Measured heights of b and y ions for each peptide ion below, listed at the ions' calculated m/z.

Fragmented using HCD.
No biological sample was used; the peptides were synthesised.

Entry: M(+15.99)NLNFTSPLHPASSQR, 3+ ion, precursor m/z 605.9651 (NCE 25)
262.086 ... 30 "b2"
323.169 ... 5 "y6^2+"
375.170 ... 23 "b3"
391.699 ... 10 "y7^2+"
477.242 ... 2 "y4"
489.213 ... 8 "b4"
496.767 ... 25 "y9^2+"
540.283 ... 25 "y10^2+"
586.282 ... 8 "b10^2+"
590.807 ... 45 "y11^2+"
636.281 ... 7 "b5"
645.331 ... 48 "y6"
664.341 ... 52 "y12^2+"
721.363 ... 100 "y13^2+"
737.329 ... 2 "b6"
777.905 ... 52 "y14^2+"
782.390 ... 7 "y7"
834.926 ... 10 "y15^2+"
992.527 ... 9 "y9"
1079.559 ... 5 "y10"
1180.607 ... 1 "y11"

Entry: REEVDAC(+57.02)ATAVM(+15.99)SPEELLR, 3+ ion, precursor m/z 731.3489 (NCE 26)
175.119 ... 11 "y1"
288.203 ... 6 "y2"
350.667 ... 5 "b6^2+"
378.716 ... 13 "y6^2+"
401.287 ... 8 "y3"
422.232 ... 11 "y7^2+"
430.682 ... 13 "b7^2+"
466.201 ... 13 "b8^2+"
495.750 ... 13 "y8^2+"
514.262 ... 5 "b4"
516.724 ... 32 "b9^2+"
530.330 ... 7 "y4"
545.284 ... 18 "y9^2+"
552.243 ... 21 "b10^2+"
580.803 ... 4 "y10^2+"
601.777 ... 14 "b11^2+"
629.289 ... 11 "b5"
631.326 ... 8 "y11^2+"
659.372 ... 4 "y5"
675.295 ... 8 "b12^2+"
700.326 ... 19 "b6"
718.811 ... 2 "b13^2+"
756.425 ... 67 "y6"
843.457 ... 93 "y7"
860.357 ... 22 "b7"
931.394 ... 27 "b8"
990.492 ... 100 "y8"
1032.442 ... 19 "b9"
1089.561 ... 59 "y9"
1103.479 ... 61 "b10"
1160.598 ... 17 "y10"
1202.547 ... 26 "b11"
1261.646 ... 9 "y11"
1332.683 ... 2 "y12"
1349.582 ... 6 "b12"
1436.615 ... 5 "b13"

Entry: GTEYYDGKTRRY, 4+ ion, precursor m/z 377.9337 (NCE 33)
159.076 ... 9 "b2"
182.081 ... 2 "y1"
260.821 ... 10 "y6^3+"
298.169 ... 12 "y4^2+"
338.182 ... 3 "y2"
353.517 ... 3 "y8^3+"
362.217 ... 5 "y5^2+"
390.727 ... 99 "y6^2+"
407.872 ... 2 "y9^3+"
448.241 ... 100 "y7^2+"
529.773 ... 88 "y8^2+"
595.331 ... 1 "y4"
611.304 ... 13 "y9^2+"

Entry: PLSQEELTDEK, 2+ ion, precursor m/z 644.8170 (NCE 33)
147.113 ... 50 "y1"
211.144 ... 67 "b2"
276.155 ... 38 "y2"
298.176 ... 22 "b3"
391.182 ... 18 "y3"
426.235 ... 16 "b4"
492.230 ... 28 "y4"
555.277 ... 14 "b5"
605.314 ... 27 "y5"
684.320 ... 11 "b6"
734.357 ... 20 "y6"
797.404 ... 7 "b7"
863.399 ... 25 "y7"
898.452 ... 6 "b8"
1078.490 ... 100 "y9"
1191.574 ... 31 "y10"

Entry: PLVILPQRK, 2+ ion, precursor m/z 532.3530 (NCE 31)
147.113 ... 5 "y1"
211.144 ... 94 "b2"
264.666 ... 1 "y4^2+"
303.214 ... 2 "y2"
310.213 ... 64 "b3"
321.208 ... 3 "y5^2+"
377.750 ... 3 "y6^2+"
423.297 ... 31 "b4"
427.285 ... 14 "y7^2+"
431.272 ... 1 "y3"
459.300 ... 1 "b8^2+"
483.827 ... 7 "y8^2+"
528.325 ... 100 "y4"
536.381 ... 9 "b5"
641.409 ... 58 "y5"
754.493 ... 88 "y6"
853.562 ... 91 "y7"
966.646 ... 21 "y8"

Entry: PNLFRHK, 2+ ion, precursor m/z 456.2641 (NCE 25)
147.113 ... 54 "y1"
212.103 ... 78 "b2"
284.172 ... 7 "y2"
325.187 ... 29 "b3"
383.211 ... 8 "b6^2+"
407.738 ... 44 "y6^2+"
440.273 ... 10 "y3"
587.341 ... 58 "y4"
628.357 ... 18 "b5"
700.425 ... 100 "y5"
765.415 ... 30 "b6"
814.468 ... 75 "y6"

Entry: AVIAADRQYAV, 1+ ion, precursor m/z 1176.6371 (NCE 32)
171.113 ... 5 "b2"
284.197 ... 25 "b3"
355.234 ... 21 "b4"
426.271 ... 11 "b5"
480.245 ... 2 "y4"
541.298 ... 5 "b6"
636.346 ... 100 "y5"
697.399 ... 43 "b7"
751.373 ... 5 "y6"
822.410 ... 4 "y7"
825.458 ... 9 "b8"
893.448 ... 5 "y8"
988.521 ... 6 "b9"
1006.532 ... 7 "y9"
1059.558 ... 13 "b10"

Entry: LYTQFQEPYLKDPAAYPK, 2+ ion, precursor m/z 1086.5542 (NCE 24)
147.113 ... 3 "y1"
244.166 ... 76 "y2"
277.155 ... 6 "b2"
378.202 ... 3 "b3"
407.229 ... 26 "y3"
478.266 ... 7 "y4"
506.261 ... 5 "b4"
646.356 ... 100 "y6"
653.329 ... 12 "b5"
760.393 ... 2 "y13^2+"
761.383 ... 13 "y7"
781.388 ... 9 "b6"
833.927 ... 12 "y14^2+"
883.443 ... 7 "b15^2+"
889.478 ... 11 "y8"
897.957 ... 7 "y15^2+"
910.430 ... 25 "b7"
948.481 ... 28 "y16^2+"
964.975 ... 7 "b16^2+"
1002.562 ... 5 "y9"
1030.012 ... 5 "y17^2+"
1165.625 ... 3 "y10"
1170.547 ... 3 "b9"
1262.678 ... 69 "y11"
1283.631 ... 8 "b10"
1391.721 ... 20 "y12"
1411.726 ... 2 "b11"
1519.779 ... 10 "y13"
1526.753 ... 49 "b12"
1666.848 ... 7 "y14"
1694.842 ... 2 "b14"
1765.880 ... 11 "b15"
1928.943 ... 14 "b16"

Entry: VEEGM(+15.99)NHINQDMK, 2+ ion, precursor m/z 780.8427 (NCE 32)
147.113 ... 40 "y1"
229.118 ... 45 "b2"
278.153 ... 100 "y2"
393.180 ... 10 "y3"
521.239 ... 8 "y4"
602.266 ... 15 "y10^2+"
635.282 ... 70 "y5"
666.787 ... 30 "y11^2+"
731.308 ... 39 "y12^2+"
748.366 ... 40 "y6"
813.320 ... 11 "b7"
999.468 ... 13 "y8"
1283.532 ... 17 "b11"

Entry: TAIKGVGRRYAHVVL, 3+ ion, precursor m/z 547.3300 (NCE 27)
132.102 ... 10 "y1"
173.092 ... 22 "b2"
231.170 ... 27 "y2"
286.176 ... 3 "b3"
330.239 ... 1 "y3"
535.815 ... 1 "y9^2+"
613.859 ... 30 "y11^2+"
655.876 ... 71 "b12^2+"
677.907 ... 47 "y12^2+"
705.410 ... 100 "b13^2+"
734.449 ... 55 "y13^2+"
754.944 ... 25 "b14^2+"
769.968 ... 7 "y14^2+"

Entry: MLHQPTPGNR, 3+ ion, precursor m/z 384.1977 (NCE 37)
175.119 ... 20 "y1"
222.122 ... 7 "y4^2+"
245.132 ... 1 "b2"
255.628 ... 2 "b4^2+"
272.646 ... 1 "y5^2+"
289.162 ... 4 "y2"
346.183 ... 20 "y3"
382.191 ... 20 "b3"
443.236 ... 100 "y4"
510.249 ... 8 "b4"
544.284 ... 2 "y5"
641.337 ... 5 "y6"
708.350 ... 1 "b6"
769.395 ... 1 "y7"